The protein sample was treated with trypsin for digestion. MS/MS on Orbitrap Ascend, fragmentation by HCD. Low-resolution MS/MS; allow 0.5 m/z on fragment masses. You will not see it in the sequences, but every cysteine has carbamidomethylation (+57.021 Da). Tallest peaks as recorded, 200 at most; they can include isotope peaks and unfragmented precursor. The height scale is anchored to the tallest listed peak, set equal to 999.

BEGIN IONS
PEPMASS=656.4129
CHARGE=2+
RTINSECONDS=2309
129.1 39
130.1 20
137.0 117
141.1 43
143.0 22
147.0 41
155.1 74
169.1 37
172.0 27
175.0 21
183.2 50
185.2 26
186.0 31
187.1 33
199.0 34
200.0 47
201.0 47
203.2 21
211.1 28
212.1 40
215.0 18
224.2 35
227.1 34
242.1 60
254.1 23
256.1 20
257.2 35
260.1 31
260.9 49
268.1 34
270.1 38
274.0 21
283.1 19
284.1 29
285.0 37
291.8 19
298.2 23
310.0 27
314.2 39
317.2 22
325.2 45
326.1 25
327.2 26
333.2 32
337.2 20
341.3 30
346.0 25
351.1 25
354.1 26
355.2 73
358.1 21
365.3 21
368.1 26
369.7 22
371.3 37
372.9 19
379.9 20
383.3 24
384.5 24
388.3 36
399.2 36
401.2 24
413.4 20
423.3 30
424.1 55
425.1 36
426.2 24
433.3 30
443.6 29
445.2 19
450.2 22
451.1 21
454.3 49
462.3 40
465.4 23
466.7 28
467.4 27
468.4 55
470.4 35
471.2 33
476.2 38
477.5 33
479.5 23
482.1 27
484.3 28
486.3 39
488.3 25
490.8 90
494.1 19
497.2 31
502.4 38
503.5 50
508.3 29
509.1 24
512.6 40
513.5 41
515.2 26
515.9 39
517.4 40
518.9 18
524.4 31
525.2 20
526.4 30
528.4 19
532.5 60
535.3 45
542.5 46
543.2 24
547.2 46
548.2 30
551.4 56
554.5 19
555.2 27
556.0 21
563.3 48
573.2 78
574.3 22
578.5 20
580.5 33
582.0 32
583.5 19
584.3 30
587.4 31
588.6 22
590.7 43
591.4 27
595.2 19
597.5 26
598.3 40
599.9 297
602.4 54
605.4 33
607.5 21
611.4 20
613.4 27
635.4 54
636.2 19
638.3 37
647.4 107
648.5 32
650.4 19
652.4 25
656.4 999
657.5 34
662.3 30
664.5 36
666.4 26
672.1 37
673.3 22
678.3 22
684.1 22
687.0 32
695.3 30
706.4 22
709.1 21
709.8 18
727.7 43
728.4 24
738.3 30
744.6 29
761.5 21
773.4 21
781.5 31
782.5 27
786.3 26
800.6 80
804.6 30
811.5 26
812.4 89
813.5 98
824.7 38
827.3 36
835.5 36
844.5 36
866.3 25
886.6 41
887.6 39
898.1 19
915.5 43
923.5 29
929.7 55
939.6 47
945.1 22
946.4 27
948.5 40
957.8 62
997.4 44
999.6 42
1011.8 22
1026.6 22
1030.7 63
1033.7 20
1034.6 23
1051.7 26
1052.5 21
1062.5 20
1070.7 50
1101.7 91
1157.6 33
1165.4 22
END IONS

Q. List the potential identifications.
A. LPATEK[Label:13C(6)15N(2)]PVLLSK[Label:13C(6)15N(2)] - 0.99

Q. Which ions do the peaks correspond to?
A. 599.9 (y_11^2), 137.0 (y_1-H2O), 647.4 (precursor-H2O^2), 1101.7 (y_10), 800.6 (y_7), 155.1 (y_1), 1030.7 (y_9), 242.1 (y_2), 468.4 (y_4), 929.7 (y_8), 1070.7 (b_10), 183.2 (a_2), 939.6 (b_9-H2O), 844.5 (b_8), 664.5 (y_6), 211.1 (b_2), 383.3 (b_4), 254.1 (a_3), 365.3 (b_4-H2O), 337.2 (y_3-H2O)